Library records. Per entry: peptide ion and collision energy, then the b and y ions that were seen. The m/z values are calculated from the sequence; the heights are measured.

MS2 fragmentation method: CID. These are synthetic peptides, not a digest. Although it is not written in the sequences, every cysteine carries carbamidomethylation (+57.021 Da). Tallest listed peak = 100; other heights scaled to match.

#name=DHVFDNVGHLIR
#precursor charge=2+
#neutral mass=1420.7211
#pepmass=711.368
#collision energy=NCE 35
'1070.574': 100 (y9) | '653.854': 87 (y11^2+) | '1169.643': 41 (y10) | '352.162': 36 (b3) | '694.436': 33 (y6) | '808.479': 33 (y7) | '595.367': 32 (y5) | '923.506': 29 (y8) | '253.093': 28 (b2) | '585.325': 20 (y10^2+) |
'827.368': 19 (b7) | '614.257': 17 (b5) | '1247.617': 14 (b11) | '538.346': 12 (y4) | '884.390': 8 (b8) | '1021.449': 7 (b9) | '401.287': 7 (y3) | '499.230': 7 (b4) | '728.300': 6 (b6) | '1134.533': 6 (b10) |
'288.203': 5 (y2) | '624.312': 2 (b11^2+) | '535.791': 2 (y9^2+) | '567.770': 2 (b10^2+) | '511.228': 1 (b9^2+) | '462.257': 1 (y8^2+) | '414.188': 1 (b7^2+) | '1306.702': 1 (y11)

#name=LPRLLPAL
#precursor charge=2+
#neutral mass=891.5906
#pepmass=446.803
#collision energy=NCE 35
'593.413': 100 (b5) | '300.192': 79 (y3) | '381.255': 68 (b7^2+) | '761.503': 47 (b7) | '345.737': 26 (b6^2+) | '367.245': 17 (b3) | '390.261': 8 (y7^2+) | '132.102': 8 (y1) | '779.514': 5 (y7) | '480.329': 3 (b4) |
'413.276': 3 (y4) | '203.139': 2 (y2) | '682.461': 1 (y6) | '211.144': 1 (b2) | '690.466': 1 (b6) | '526.360': 1 (y5) | '297.210': 1 (b5^2+) | '240.668': 1 (b4^2+)

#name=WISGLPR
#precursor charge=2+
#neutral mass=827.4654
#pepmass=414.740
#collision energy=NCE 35
'529.309': 100 (y5) | '272.172': 42 (y2) | '300.171': 41 (b2) | '442.277': 5 (y4) | '387.203': 4 (b3) | '642.393': 3 (y6) | '557.308': 2 (b5) | '385.256': 1 (y3) | '444.224': 1 (b4) | '175.119': 1 (y1) |
'654.361': 1 (b6) | '265.158': 1 (y5^2+) | '221.642': 1 (y4^2+)

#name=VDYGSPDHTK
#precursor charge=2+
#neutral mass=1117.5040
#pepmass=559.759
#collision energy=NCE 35
'452.712': 100 (y8^2+) | '597.299': 41 (y5) | '741.353': 37 (y7) | '904.416': 31 (y8) | '510.225': 16 (y9^2+) | '684.331': 14 (y6) | '522.219': 11 (b5) | '871.358': 9 (b8) | '215.103': 8 (b2) | '248.160': 8 (y2) |
'385.219': 5 (y3) | '1019.443': 5 (y9) | '378.166': 4 (b3) | '435.187': 4 (b4) | '972.406': 4 (b9) | '500.246': 3 (y4) | '342.669': 2 (y6^2+) | '734.299': 2 (b7) | '371.180': 2 (y7^2+) | '436.183': 1 (b8^2+) |
'619.272': 1 (b6) | '299.153': 1 (y5^2+)

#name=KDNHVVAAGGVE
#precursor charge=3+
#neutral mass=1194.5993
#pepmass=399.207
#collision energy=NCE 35
'524.780': 100 (b11^2+) | '148.060': 11 (y1) | '475.246': 9 (b10^2+) | '247.129': 1 (y2) | '446.735': 1 (b9^2+) | '534.259': 1 (y11^2+) | '418.225': 1 (b8^2+) | '949.485': 1 (b10) | '361.172': 1 (y4) | '297.653': 1 (b5^2+) |
'304.150': 1 (y3) | '503.246': 1 (y6) | '358.172': 1 (b3) | '347.188': 1 (b6^2+) | '248.119': 1 (b4^2+) | '432.209': 1 (y5) | '693.368': 1 (b6) | '495.231': 1 (b4) | '594.299': 1 (b5) | '602.314': 1 (y7) |
'764.405': 1 (b7) | '244.129': 1 (b2) | '701.383': 1 (y8) | '835.442': 1 (b8) | '892.464': 1 (b9) | '1048.553': 1 (b11) | '952.485': 1 (y10)

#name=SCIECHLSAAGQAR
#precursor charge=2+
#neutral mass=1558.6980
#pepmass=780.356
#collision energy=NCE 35
'660.342': 100 (y7) | '900.370': 51 (b7) | '773.426': 50 (y8) | '910.485': 42 (y9) | '1070.516': 42 (y10) | '502.273': 30 (y5) | '573.310': 27 (y6) | '1199.559': 24 (y11) | '656.825': 23 (y12^2+) | '431.236': 22 (y4) |
'1129.476': 16 (b10) | '987.402': 15 (b8) | '1058.439': 11 (b9) | '787.286': 9 (b6) | '600.283': 8 (y11^2+) | '535.762': 8 (y10^2+) | '490.197': 7 (b4) | '736.840': 6 (y13^2+) | '1312.643': 6 (y12) | '1314.557': 6 (b12) |
'1385.594': 5 (b13) | '248.070': 5 (b2) | '650.227': 5 (b5) | '361.154': 5 (b3) | '455.746': 4 (y9^2+) | '246.156': 4 (y2) | '374.215': 3 (y3) | '1186.498': 3 (b11) | '657.782': 2 (b12^2+) | '693.300': 2 (b13^2+) |
'565.242': 1 (b10^2+) | '494.205': 1 (b8^2+) | '387.217': 1 (y8^2+) | '330.675': 1 (y7^2+) | '593.753': 1 (b11^2+)

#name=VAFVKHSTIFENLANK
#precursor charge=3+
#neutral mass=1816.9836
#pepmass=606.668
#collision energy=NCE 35
'824.446': 100 (y14^2+) | '835.431': 62 (y7) | '836.446': 42 (b15^2+) | '492.287': 38 (b9^2+) | '688.362': 31 (y6) | '859.965': 24 (y15^2+) | '750.912': 24 (y13^2+) | '559.320': 20 (y5) | '701.378': 16 (y12^2+) | '418.219': 15 (y7^2+) |
'565.821': 13 (b10^2+) | '948.515': 12 (y8) | '779.425': 12 (b14^2+) | '474.761': 8 (y8^2+) | '687.364': 7 (b12^2+) | '630.343': 7 (b11^2+) | '318.181': 7 (b3) | '332.193': 6 (y3) | '743.906': 6 (b13^2+) | '261.156': 6 (y2) |
'983.567': 6 (b9) | '637.330': 6 (y11^2+) | '435.745': 5 (b8^2+) | '870.483': 5 (b8) | '445.277': 4 (y4) | '769.436': 4 (b7) | '417.250': 4 (b4) | '682.404': 4 (b6) | '545.345': 4 (b5) | '385.221': 3 (b7^2+) |
'273.176': 3 (b5^2+) | '1049.563': 3 (y9) | '1273.654': 2 (y11) | '341.705': 2 (b6^2+) | '1136.595': 2 (y10) | '171.113': 1 (b2) | '1130.636': 1 (b10) | '280.164': 1 (y5^2+) | '1259.678': 1 (b11)

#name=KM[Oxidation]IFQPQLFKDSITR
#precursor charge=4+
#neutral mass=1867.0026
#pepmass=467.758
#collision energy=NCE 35
'402.228': 100 (y10^3+) | '602.838': 96 (y10^2+) | '490.282': 34 (y8^2+) | '664.349': 25 (b5) | '332.678': 22 (b5^2+) | '536.290': 8 (b4) | '433.740': 8 (y7^2+) | '389.222': 6 (b3) | '389.251': 6 (y3) | '554.311': 6 (y9^2+) |
'276.138': 5 (b2) | '276.167': 5 (y2) | '501.776': 5 (b8^2+) | '740.387': 3 (b12^2+) | '740.401': 3 (y12^2+) | '493.927': 2 (b12^3+) | '493.937': 2 (y12^3+) | '580.643': 2 (y14^3+) | '531.622': 1 (b13^3+) | '531.631': 1 (y13^3+) |
'381.204': 1 (b6^2+) | '360.206': 1 (y6^2+) | '327.191': 1 (y8^3+) | '591.310': 1 (y5) | '696.871': 1 (b11^2+) | '268.649': 1 (b4^2+) | '426.574': 1 (b10^3+) | '476.283': 1 (y4) | '575.310': 1 (b9^2+) | '296.158': 1 (y5^2+) |
'889.460': 1 (b7) | '565.304': 1 (b14^3+) | '238.645': 1 (y4^2+) | '639.357': 1 (b10^2+) | '195.114': 1 (b3^2+) | '195.129': 1 (y3^2+) | '761.401': 1 (b6) | '175.119': 1 (y1) | '719.405': 1 (y6) | '240.473': 1 (y6^3+) |
'289.496': 1 (y7^3+) | '866.473': 1 (y7) | '979.557': 1 (y8) | '1149.613': 1 (b9) | '847.453': 1 (b14^2+) | '1002.544': 1 (b8) | '870.461': 1 (y14^2+) | '464.916': 1 (b11^3+)

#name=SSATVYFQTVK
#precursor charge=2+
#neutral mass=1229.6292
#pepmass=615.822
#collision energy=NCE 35
'785.419': 100 (y6) | '884.415': 25 (b8) | '884.488': 25 (y7) | '622.356': 18 (y5) | '985.463': 18 (b9) | '985.535': 18 (y8) | '446.225': 17 (b5) | '347.156': 14 (b4) | '347.229': 14 (y3) | '475.287': 11 (y4) |
'528.790': 8 (y9^2+) | '1056.572': 6 (y9) | '756.356': 4 (b7) | '572.306': 4 (y10^2+) | '1084.531': 4 (b10) | '246.108': 3 (b3) | '246.181': 3 (y2) | '493.271': 2 (y8^2+) | '393.213': 2 (y6^2+) | '609.288': 2 (b6) |
'442.747': 2 (y7^2+) | '175.071': 1 (b2) | '1143.604': 1 (y10)

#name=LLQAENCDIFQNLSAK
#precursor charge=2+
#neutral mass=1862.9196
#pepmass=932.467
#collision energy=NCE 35
'807.436': 100 (y7) | '1309.620': 73 (y11) | '819.383': 56 (y14^2+) | '1509.700': 42 (y13) | '1195.578': 39 (y10) | '660.367': 37 (y6) | '1057.498': 36 (b9) | '1035.547': 35 (y9) | '1438.663': 33 (y12) | '532.309': 32 (y5) |
'1559.752': 26 (b13) | '920.520': 22 (y8) | '305.182': 19 (y3) | '1204.567': 17 (b10) | '1332.625': 16 (b11) | '829.387': 14 (b7) | '555.314': 11 (b5) | '418.266': 11 (y4) | '426.271': 10 (b4) | '669.357': 10 (b6) |
'1446.668': 9 (b12) | '944.414': 9 (b8) | '355.234': 7 (b3) | '1646.784': 6 (b14) | '875.925': 6 (y15^2+) | '1717.821': 5 (b15) | '1637.759': 3 (y14) | '655.314': 2 (y11^2+) | '719.835': 2 (y12^2+) | '755.354': 2 (y13^2+) |
'598.292': 1 (y10^2+) | '460.764': 1 (y8^2+)

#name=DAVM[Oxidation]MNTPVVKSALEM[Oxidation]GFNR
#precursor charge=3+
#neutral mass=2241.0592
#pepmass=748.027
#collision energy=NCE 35
'978.971': 100 (y17^2+) | '905.453': 77 (y16^2+) | '732.387': 53 (y13^2+) | '839.933': 52 (y15^2+) | '782.911': 29 (y14^2+) | '882.414': 27 (y7) | '584.793': 25 (y10^2+) | '769.330': 21 (y6) | '680.834': 17 (b13^2+) | '779.306': 12 (b7) |
'634.327': 12 (y11^2+) | '640.287': 12 (y5) | '564.216': 11 (b5) | '875.415': 11 (b16^2+) | '433.175': 10 (b4) | '683.861': 10 (y12^2+) | '678.259': 10 (b6) | '737.376': 10 (b14^2+) | '977.460': 9 (b18^2+) | '493.252': 8 (y4) |
'1074.496': 7 (b10) | '1028.505': 7 (y18^2+) | '286.140': 7 (b3) | '1040.483': 7 (y9) | '953.451': 5 (y8) | '801.897': 4 (b15^2+) | '441.711': 4 (y7^2+) | '645.315': 4 (b12^2+) | '436.230': 3 (y3) | '289.162': 3 (y2) |
'975.427': 3 (b9) | '385.169': 2 (y6^2+) | '477.229': 2 (y8^2+) | '520.745': 2 (y9^2+) | '1289.623': 1 (b12) | '247.130': 1 (y4^2+) | '1168.578': 1 (y10) | '1360.660': 1 (b13) | '1267.646': 1 (y11) | '1202.591': 1 (b11) |
'1366.715': 1 (y12) | '1473.744': 1 (b14) | '1809.899': 1 (y16) | '1602.787': 1 (b15)